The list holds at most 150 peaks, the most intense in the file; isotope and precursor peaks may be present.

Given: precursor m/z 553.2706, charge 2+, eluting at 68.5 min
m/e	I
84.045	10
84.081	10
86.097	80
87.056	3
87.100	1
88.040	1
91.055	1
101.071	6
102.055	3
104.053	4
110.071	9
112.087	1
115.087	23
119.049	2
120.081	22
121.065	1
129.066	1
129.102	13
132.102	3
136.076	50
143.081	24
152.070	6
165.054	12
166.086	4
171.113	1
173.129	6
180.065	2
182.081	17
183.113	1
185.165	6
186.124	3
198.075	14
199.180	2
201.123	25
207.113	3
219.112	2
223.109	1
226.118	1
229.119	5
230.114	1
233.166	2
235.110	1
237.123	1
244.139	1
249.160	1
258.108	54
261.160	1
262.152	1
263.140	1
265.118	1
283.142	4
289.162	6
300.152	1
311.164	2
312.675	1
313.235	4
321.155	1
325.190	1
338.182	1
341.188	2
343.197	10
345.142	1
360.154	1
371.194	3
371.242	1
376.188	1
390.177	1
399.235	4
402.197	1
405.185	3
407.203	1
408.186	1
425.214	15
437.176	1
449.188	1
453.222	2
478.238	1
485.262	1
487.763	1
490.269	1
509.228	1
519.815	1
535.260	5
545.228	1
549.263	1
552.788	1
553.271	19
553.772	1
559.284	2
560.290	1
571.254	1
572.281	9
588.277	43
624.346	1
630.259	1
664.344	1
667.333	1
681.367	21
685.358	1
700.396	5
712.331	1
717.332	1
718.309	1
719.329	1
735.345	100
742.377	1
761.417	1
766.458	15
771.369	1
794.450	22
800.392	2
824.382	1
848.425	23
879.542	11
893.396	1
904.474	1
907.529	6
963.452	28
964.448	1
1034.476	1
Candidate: AADIFYSRY (prob. 99%)
Calculated monoisotopic mass: 1104.5240 Da | Mass error: +2.4 ppm | Matched intensity: 65% | Cleavages seen: 7 of 8 | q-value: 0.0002 | Source protein: Ubiquitin carboxyl-terminal hydrolase 48 (USP48, Q86UV5) | Observed mass: 1104.527 Da | Residues whose order the peaks leave open: none
Marked peaks:
* 86.097 = immonium L/I
* 87.100 = immonium L/I isotope
* 88.040 = immonium D
* 112.087 = immonium R-NH3
* 115.087 = a2+
* 120.081 = immonium F
* 136.076 = immonium Y
* 143.081 = b2+
* 182.081 = y1+
* 201.123 = int DI-CO
* 229.119 = int DI
* 230.114 = a3+
* 233.166 = int IF-CO
* 244.139 = int SR
* 258.108 = b3+
* 261.160 = int IF
* 321.155 = y2-NH3+
* 338.182 = y2+
* 343.197 = a4+
* 371.194 = b4+
* 376.188 = int DIF
* 407.203 = y3-H2O+
* 408.186 = y3-NH3+
* 425.214 = y3+
* 553.271 = precursor++
* 553.772 = precursor++ isotope
* 571.254 = y4-NH3+
* 588.277 = y4+
* 717.332 = y5-H2O+
* 735.345 = y5+
* 848.425 = y6+
* 963.452 = y7+
* 964.448 = y7+ isotope

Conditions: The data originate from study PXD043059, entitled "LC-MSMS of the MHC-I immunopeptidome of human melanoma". The analysed material came from Homo sapiens. The sample: extract: MHC class I immunoprecipitated peptides. Enzyme field: none; sample not digested. Instrument used: orbitrap.